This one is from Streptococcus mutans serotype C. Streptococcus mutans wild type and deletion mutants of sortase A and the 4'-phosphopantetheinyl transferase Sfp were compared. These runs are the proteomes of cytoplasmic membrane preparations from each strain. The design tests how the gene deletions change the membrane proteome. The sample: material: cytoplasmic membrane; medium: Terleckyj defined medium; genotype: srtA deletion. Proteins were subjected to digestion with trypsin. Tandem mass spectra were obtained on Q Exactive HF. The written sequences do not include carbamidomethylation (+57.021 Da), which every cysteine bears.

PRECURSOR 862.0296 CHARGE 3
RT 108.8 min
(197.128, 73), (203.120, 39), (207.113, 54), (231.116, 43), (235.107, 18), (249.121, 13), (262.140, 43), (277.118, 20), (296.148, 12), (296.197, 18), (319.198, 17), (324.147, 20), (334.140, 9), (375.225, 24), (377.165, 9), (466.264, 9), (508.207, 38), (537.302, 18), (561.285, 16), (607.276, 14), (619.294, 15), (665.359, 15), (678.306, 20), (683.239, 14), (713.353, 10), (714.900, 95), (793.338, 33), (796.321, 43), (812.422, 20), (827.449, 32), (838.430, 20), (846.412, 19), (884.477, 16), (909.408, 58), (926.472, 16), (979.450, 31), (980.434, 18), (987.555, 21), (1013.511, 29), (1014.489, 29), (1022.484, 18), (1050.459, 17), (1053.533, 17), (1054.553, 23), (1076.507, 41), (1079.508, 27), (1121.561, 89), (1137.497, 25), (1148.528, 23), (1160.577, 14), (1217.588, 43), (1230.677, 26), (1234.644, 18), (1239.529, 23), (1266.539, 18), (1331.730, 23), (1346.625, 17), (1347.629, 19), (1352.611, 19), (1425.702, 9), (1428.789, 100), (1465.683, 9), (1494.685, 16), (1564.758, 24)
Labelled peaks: y2 at 262.140 | y3 at 377.165 | y5 at 607.276 | y6 at 678.306 | y7 at 793.338 | y9 at 979.450 | y10 at 1050.459 | y11 at 1137.497 | y12 at 1266.539 | b2 at 235.107 | b5 at 508.207 | a2 at 207.113
Leading candidate: SFDTGDSMYNSLESASVDAVMDDK
Probability correct: 90%
Alternatives: n/a
Monoisotopic mass: 2583.0629 Da; Precursor error: +1.6 ppm; Bonds covered: 11 of 23; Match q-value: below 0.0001; Source protein: ABC transporter substrate-binding protein/permease (IGS65_004085, A0AAX1K5A2); Location: 160-183; Protein's organism: Streptococcus mutans; Residues whose order the peaks leave open: S1-F2, D3-G5, D6-L12, S16-V17, V20-M21, D23-K24
Likely co-fragmented peptide: HWDEDILLGCILPWKAEAYEK (3+), giving b5 at 683.239 | b6 at 796.321 | y7 at 838.430 | b7 at 909.408 | b8 at 1022.484 | b9 at 1079.508 | y9 at 1121.561 | y10 at 1234.644